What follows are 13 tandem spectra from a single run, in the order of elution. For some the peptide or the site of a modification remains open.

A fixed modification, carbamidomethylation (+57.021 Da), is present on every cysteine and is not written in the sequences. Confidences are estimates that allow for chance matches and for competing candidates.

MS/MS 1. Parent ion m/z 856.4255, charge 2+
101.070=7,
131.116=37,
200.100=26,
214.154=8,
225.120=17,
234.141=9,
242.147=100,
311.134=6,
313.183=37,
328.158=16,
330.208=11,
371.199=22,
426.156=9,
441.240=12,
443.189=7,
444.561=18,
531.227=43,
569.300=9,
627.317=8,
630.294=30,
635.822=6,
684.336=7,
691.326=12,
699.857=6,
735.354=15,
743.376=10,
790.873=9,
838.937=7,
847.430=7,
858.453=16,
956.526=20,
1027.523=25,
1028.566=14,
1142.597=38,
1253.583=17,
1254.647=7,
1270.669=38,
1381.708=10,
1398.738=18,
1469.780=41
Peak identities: y2 at 234.14, y3 at 371.20, y4 at 531.23, y5 at 630.29, y6 at 743.38, y9 at 1027.52, y13^2 at 735.35, b2 at 242.15, b3 at 313.18, b4 at 441.24, b5 at 569.30, y11-NH3 at 1253.58, y12-NH3^2 at 691.33, y14-NH3^2 at 790.87, b2-NH3 at 225.12, a2 at 214.15, int. QA at 200.10, int. QAQ at 328.16, imm(Q) at 101.07
Peptide matches:
#1 LQAQQDAVNIVCHSK picked at isotope +1 | 90%
Calculated monoisotopic mass: 1709.8519 Da
Residues the ladder does not order: L1-Q2, A7-N9, S14-K15

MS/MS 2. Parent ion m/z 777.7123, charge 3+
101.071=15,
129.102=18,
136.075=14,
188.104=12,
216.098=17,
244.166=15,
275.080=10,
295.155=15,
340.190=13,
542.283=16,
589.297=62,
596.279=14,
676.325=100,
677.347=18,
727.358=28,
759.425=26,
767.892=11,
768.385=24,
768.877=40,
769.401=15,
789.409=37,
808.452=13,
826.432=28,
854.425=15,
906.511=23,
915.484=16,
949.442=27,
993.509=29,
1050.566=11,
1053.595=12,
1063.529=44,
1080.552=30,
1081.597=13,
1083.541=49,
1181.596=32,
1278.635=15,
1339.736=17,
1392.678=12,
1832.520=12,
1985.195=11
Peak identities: y5 at 589.30, y5^2 at 295.16, y6 at 676.33, y7 at 789.41, y8 at 949.44, y10^2 at 596.28, b6 at 727.36, b7 at 826.43, imm(Q) at 101.07
Peptide matches:
#1 [Acetyl]-AQKEDIVLNSQNCISPSETR | 90%
Calculated monoisotopic mass: 2330.1172 Da
Residues the ladder does not order: A1-I6, L8-S10, Q11-N12, P16-R20

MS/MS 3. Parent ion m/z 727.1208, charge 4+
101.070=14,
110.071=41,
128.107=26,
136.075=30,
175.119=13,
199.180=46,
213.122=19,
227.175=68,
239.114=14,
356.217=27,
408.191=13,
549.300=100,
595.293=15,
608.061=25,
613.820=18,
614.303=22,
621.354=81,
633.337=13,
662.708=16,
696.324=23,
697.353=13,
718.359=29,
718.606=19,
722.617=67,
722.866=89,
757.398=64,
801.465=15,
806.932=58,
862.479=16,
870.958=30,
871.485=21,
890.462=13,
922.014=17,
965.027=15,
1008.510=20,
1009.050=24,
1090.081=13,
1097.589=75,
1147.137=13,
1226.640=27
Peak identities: y1 at 175.12, y4 at 595.29, y5 at 696.32, y12^2 at 757.40, y13^2 at 806.93, y14^2 at 870.96, y17^2 at 1008.51, b2 at 213.12, b5 at 614.30, y6-H2O^2 at 408.19, a1 at 128.11, prec-H2O^4 at 722.62, prec-NH3^4 at 722.87, int. TH at 239.11, imm(Q) at 101.07, imm(H) at 110.07, imm(Y) at 136.08
Peptide matches:
#1 [Acetyl]-LGYTHLYSSTQVSVRPLQHTQYER | 90%
Calculated monoisotopic mass: 2904.4519 Da
Residues the ladder does not order: L1-G2, Y3-H5, L6-Y7, S8-T10, S13-H19, Q21-E23

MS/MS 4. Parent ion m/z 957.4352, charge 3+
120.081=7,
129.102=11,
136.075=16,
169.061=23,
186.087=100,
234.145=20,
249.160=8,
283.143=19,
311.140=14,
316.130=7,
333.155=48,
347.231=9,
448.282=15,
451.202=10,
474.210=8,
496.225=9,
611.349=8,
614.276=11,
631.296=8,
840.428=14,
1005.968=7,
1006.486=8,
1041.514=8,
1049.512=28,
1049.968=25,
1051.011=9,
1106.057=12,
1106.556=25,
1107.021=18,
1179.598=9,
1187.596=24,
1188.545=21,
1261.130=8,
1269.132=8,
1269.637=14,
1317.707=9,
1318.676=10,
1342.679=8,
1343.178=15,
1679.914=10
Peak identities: y2 at 234.15, y3 at 347.23, y4 at 448.28, y5 at 611.35, y14^2 at 840.43, y17^2 at 1005.97, b2 at 186.09, b3 at 333.16, b4 at 496.23, y1-H2O at 129.10, y9-H2O at 1049.51, b2-NH3 at 169.06, b3-NH3 at 316.13, int. FY at 311.14, int. FYY at 474.21, imm(F) at 120.08, imm(Y) at 136.08
Peptide matches:
#1 GQFYYISDDTPHQSYDNLNYTLSK picked at isotope +1 | 35%
#2 GQFYYISDDTPHQSYDN[Deamidated]LNYTLSK | 20%
#3 GQFYYISDDTPHQSYDNLN[Deamidated]YTLSK | 15%
#4 GQFYYISDDTPHQ[Deamidated]SYDNLNYTLSK | 15%

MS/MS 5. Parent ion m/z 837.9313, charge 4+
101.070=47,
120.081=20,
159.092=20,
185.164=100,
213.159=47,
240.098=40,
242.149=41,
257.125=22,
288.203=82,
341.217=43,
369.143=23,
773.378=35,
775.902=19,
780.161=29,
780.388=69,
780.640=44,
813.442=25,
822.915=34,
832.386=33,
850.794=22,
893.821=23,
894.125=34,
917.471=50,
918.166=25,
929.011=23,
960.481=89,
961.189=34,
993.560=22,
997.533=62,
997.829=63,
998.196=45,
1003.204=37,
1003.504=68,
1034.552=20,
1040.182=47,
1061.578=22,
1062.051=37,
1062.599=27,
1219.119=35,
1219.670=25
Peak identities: y2 at 288.20, y7 at 832.39, y8 at 960.48, y14^2 at 773.38, y15^2 at 822.92, y22^2 at 1219.12, y25^3 at 917.47, b2 at 213.16, b3 at 341.22, b7-H2O at 780.39, a2 at 185.16, imm(Q) at 101.07
Peptide matches:
#1 VLQQEAEIDSIHQLVVGATENIKEGNEDIR picked at isotope +1 | 85%
Calculated monoisotopic mass: 3346.7005 Da
Residues the ladder does not order: V1-L2, Q4-E5, A6-I8, D9-V15, G17-I22, E24-D28, I29-R30

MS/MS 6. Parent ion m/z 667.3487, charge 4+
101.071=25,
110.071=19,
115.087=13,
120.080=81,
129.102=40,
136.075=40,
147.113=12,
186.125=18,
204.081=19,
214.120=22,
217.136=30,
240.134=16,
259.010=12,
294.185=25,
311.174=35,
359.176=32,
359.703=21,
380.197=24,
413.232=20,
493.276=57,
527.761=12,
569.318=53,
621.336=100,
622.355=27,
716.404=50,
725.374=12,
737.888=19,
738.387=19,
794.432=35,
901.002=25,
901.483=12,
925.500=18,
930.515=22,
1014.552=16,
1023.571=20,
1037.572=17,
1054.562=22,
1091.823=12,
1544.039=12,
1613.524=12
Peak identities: y1 at 147.11, y2 at 294.19, y8 at 925.50, y9^2 at 527.76, b3 at 380.20, b4 at 493.28, b5 at 621.34, b5^2 at 311.17, b6^2 at 359.70, y1-H2O at 129.10, int. PFN at 359.18, imm(Q) at 101.07, imm(H) at 110.07, imm(F) at 120.08, imm(Y) at 136.08
Peptide matches:
#1 HELLQPFNVLYEKEGEFVAQFK picked at isotope +1 | 85%
Calculated monoisotopic mass: 2664.3588 Da
Residues the ladder does not order: H1-L3, F7-K13, G15-Q20

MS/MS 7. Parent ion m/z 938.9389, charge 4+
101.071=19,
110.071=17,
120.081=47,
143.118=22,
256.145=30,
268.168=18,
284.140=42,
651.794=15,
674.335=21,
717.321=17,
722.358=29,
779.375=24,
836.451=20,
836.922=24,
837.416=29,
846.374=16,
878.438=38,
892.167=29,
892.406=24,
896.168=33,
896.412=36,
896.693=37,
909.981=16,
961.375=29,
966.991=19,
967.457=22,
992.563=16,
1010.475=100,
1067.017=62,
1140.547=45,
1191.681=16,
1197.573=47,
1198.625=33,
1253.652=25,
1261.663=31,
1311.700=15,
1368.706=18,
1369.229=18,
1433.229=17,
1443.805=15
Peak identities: y6 at 836.45, y13^2 at 722.36, y18^2 at 1010.48, y19^2 at 1067.02, y20^2 at 1140.55, y21^2 at 1197.57, y31^4 at 896.17, b3 at 268.17, a2 at 143.12, imm(Q) at 101.07, imm(H) at 110.07, imm(F) at 120.08, y31^4 isotope at 896.41
Peptide matches:
#1 GLPWSCSVEDVQNFLSDCTIHDGAAGVHFIYTR picked at isotope +1 | 60%

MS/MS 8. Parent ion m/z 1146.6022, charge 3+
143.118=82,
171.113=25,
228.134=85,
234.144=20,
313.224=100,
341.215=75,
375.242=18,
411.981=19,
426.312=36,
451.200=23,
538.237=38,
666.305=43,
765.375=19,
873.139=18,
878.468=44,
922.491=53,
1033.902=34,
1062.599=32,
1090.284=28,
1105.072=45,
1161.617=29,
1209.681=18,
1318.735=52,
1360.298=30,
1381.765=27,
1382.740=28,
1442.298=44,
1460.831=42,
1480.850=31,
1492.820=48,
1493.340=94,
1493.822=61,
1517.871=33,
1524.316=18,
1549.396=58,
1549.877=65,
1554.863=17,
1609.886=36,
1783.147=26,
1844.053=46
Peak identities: y2 at 234.14, y4 at 451.20, y5 at 538.24, b2 at 171.11, b3 at 228.13, b4 at 341.22, b27-NH3^2 at 1442.30, a2 at 143.12, a4 at 313.22
Peptide matches:
#1 GLGILTTM[Oxidation]TVLLHEVPHEVGDFAILVQSGCSK | 60%

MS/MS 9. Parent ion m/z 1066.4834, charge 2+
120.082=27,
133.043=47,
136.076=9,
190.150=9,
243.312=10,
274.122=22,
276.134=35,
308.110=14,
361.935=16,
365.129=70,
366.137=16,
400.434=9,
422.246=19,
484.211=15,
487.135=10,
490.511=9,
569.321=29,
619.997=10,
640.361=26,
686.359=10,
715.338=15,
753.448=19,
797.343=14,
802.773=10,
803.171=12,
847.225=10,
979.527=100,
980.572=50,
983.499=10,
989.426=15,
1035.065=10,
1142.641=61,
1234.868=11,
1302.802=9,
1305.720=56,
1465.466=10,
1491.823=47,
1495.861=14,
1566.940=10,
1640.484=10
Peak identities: y3 at 422.25, y8 at 979.53, b3 at 365.13, imm(F) at 120.08, imm(C(cam)) at 133.04, imm(Y) at 136.08
Peptide matches:
#1 FGCFQ[Deamidated]WYYPELAFQFK | 50%
#2 FGCFQWYYPELAFQFK picked at isotope +1 | 10%

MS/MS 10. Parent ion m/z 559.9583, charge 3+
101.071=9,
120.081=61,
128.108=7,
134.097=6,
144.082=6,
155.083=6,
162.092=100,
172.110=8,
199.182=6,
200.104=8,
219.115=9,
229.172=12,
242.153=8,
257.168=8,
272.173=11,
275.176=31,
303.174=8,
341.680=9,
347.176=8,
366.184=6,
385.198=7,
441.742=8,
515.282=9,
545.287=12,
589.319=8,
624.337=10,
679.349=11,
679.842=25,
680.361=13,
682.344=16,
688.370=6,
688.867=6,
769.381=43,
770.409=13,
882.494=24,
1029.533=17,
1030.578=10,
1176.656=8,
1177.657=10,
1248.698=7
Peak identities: y2 at 272.17, y4 at 545.29, y5 at 682.34, y5^2 at 341.68, y6 at 769.38, y6^2 at 385.20, y7^2 at 441.74, y8 at 1029.53, y10^2 at 624.34, b2 at 303.17, y11-H2O^2 at 679.35, y11-NH3^2 at 679.84, a1 at 162.09, a2 at 275.18, int. QA-CO at 172.11, int. QA at 200.10, int. AF at 219.12, int. LQ at 242.15, int. QAF at 347.18, int. AFF at 366.18, imm(Q) at 101.07, imm(F) at 120.08
Peptide matches:
#1 [Acetyl]-FLQAFFISHCLPR | 99%
Calculated monoisotopic mass: 1676.8497 Da
Residues the ladder does not order: F1-L2, A4-F5, C10-L11, P12-R13

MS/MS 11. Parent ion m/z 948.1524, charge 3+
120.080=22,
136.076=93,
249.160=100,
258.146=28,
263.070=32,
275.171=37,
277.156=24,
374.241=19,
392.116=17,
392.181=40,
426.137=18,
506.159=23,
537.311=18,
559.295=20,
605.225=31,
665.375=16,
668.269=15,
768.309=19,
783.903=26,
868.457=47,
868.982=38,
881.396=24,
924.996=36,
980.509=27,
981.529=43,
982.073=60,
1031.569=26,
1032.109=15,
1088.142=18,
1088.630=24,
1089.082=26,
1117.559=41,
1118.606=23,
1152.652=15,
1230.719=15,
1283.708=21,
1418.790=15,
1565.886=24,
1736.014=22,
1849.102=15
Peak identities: y2 at 275.17, y3 at 374.24, y4 at 537.31, y8 at 980.51, y9 at 1117.56, y9^2 at 559.30, y15^2 at 868.46, y16^2 at 925.00, y17^2 at 981.53, b2 at 277.16, b3 at 392.18, b5 at 668.27, y2-NH3 at 258.15, a2 at 249.16, int. DM[Oxidation] at 263.07, int. DM[Oxidation]E at 392.12, int. YDM[Oxidation] at 426.14, int. DM[Oxidation]EN at 506.16, imm(F) at 120.08, imm(Y) at 136.08
Peptide matches:
#1 IYDM[Oxidation]ENVLLGLFSTIHDSIQYVQK | 90%
Calculated monoisotopic mass: 2841.4259 Da
Residues the ladder does not order: I1-Y2, M4-E5, N6-V7, G10-I15, D17-Q20, Q23-K24

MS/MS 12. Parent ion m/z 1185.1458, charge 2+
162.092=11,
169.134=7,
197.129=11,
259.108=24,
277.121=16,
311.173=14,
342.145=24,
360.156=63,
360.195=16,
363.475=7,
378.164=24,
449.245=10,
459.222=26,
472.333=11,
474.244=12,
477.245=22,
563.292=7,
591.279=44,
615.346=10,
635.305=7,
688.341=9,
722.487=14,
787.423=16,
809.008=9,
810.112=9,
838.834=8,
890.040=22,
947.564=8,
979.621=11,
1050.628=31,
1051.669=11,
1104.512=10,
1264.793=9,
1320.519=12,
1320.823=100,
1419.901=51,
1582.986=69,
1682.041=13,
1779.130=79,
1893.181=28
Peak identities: y4 at 472.33, y9 at 1050.63, b2 at 277.12, b3 at 378.16, b4 at 477.25, b5 at 591.28, b6 at 688.34, b2-H2O at 259.11, b3-H2O at 360.16, b4-H2O at 459.22, a1 at 162.09, a4 at 449.25, int. VNP at 311.17, int. PVY at 360.20
Peptide matches:
#1 [Acetyl]-FSTVNPVYVGNVAWAHILALR | 90%
Calculated monoisotopic mass: 2368.2692 Da
Residues the ladder does not order: F1-S2, V7-V12, A13-I17, L18-R21

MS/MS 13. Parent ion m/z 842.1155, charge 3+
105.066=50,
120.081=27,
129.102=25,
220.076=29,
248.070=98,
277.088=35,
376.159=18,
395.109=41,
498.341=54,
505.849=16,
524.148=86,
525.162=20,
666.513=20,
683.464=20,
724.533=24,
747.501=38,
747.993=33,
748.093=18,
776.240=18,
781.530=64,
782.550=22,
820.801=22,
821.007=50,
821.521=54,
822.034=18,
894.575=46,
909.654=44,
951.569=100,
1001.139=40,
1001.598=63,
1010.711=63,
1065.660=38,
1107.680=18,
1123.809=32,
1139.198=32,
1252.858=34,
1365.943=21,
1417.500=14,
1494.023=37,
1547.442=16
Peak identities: y4 at 498.34, y7 at 781.53, y9^2 at 505.85, y15^2 at 821.01, y17^2 at 951.57, b2 at 248.07, b3 at 395.11, b4 at 524.15, a2 at 220.08, imm(F) at 120.08
Peptide matches:
#1 SCM[Oxidation]EVNFFGALELTKGLLPLLR | 90%
Calculated monoisotopic mass: 2523.3229 Da
Residues the ladder does not order: S1-C2, N6-F7, F8-L13, T14-K15, G16-L18, P19-R22

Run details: The sample was prepared from Homo sapiens. The peptides come from proteins digested with trypsin. Fragmentation technique: HCD.